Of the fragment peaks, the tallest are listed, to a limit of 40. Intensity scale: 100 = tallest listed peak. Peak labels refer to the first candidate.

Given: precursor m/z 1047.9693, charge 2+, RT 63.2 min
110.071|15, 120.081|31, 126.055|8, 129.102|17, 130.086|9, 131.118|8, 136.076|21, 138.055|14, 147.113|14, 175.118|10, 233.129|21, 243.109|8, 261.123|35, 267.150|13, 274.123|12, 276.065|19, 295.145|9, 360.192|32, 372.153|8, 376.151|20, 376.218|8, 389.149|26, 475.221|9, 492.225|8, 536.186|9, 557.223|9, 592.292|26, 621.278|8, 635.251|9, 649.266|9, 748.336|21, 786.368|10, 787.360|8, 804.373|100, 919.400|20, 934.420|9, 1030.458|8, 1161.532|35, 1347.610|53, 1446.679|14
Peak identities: 129.102 (y1-H2O); 130.086 (y1-NH3); 136.076 (imm(Y)); 147.113 (y1); 233.129 (int PY-CO); 261.123 (int PY); 274.123 (b2); 276.065 (int C(cam)D); 360.192 (int PYV); 376.151 (int DPY); 376.218 (y3); 389.149 (b3); 475.221 (int DPYV); 536.186 (int C(cam)DPY); 557.223 (int PDSEQ); 592.292 (y5); 649.266 (b5); 748.336 (b6); 786.368 (y7-H2O); 787.360 (y7-NH3); 804.373 (y7); 919.400 (y8); 934.420 (b7); 1161.532 (y10); 1347.610 (y11); 1446.679 (y12)
Candidate: IC(cam)DPYVWLEDPDSEQTK, 0.99
Molecular formula: C92H135N21O33S
Share of listed intensity explained: 78%
From protein: Prolyl endopeptidase (PREP, A0A5F9D2C7)
Residues: 119-135
Species: Oryctolagus cuniculus
Order taken from the database: I1-C2, P4-Y5, L8-E9, P11-D12, S13-E14, Q15-T16

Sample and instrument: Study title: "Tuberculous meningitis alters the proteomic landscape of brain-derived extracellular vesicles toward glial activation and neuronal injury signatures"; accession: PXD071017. This one is from Oryctolagus cuniculus. Experimental condition: material: brain-derived extracellular vesicles. The digesting enzyme was trypsin. The experiment used Orbitrap Exploris 240 as its mass spectrometer.